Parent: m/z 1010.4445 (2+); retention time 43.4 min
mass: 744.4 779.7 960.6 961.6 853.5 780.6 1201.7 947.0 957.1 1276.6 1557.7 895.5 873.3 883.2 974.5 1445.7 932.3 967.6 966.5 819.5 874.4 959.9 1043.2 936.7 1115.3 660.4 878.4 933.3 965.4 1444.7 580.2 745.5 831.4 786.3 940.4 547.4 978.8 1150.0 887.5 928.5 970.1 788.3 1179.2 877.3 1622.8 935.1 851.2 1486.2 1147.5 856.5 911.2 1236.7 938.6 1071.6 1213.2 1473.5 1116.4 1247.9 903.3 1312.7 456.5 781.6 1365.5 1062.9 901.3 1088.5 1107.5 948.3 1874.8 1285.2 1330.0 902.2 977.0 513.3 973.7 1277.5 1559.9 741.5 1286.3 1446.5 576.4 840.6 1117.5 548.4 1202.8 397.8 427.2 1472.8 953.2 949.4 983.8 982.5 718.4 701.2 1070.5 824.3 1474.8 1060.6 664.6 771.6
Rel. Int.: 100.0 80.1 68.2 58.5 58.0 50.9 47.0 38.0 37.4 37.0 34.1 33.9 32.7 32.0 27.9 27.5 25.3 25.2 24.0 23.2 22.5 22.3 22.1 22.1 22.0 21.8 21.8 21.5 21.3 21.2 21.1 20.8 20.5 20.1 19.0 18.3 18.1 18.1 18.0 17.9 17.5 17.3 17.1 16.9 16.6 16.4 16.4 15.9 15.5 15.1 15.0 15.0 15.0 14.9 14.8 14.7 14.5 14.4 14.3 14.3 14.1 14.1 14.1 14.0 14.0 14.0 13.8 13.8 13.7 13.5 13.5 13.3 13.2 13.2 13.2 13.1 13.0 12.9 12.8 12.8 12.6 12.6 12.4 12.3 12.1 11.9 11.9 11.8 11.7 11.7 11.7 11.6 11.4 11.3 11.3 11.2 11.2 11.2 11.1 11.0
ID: SEM(ox)VLY(ph)IQSEPVSQDAK (99%)
Molecular formula: C83H135N20O34PS | Calculated mass: 2018.8908 Da | Precursor mass error: -8.1 ppm | From protein: Supervillin (SVIL, O95425) | Position in protein: 513-529 | Protein's organism: Homo sapiens
What each peak is: y7+ (744.4), y8+ (873.3), y9+ (960.6), y10+ (1088.5), y11+ (1201.7), y12+ (1444.7), y13+ (1557.7), y13++ (779.7), b5+ (576.4), b6+ (819.5), b7+ (932.3), b8+ (1060.6), b9+ (1147.5), b10+ (1276.6), b12+ (1472.8), b13+ (1559.9), y7+ 13C (745.5), y8+ 13C (874.4), y11+ 13C (1202.8), b10+ 13C (1277.5)

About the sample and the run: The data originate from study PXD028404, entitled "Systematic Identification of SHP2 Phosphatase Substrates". Sample species: Homo sapiens. Sample details: strain: HEK293 SHP2 knockout; material: cells; genotype: SHP2 C459S/D425A substrate-trapping mutant. The proteins had been digested by trypsin. These are CID spectra acquired on LTQ Orbitrap Velos. Fragments were measured at unit resolution, so match them within 0.5 m/z.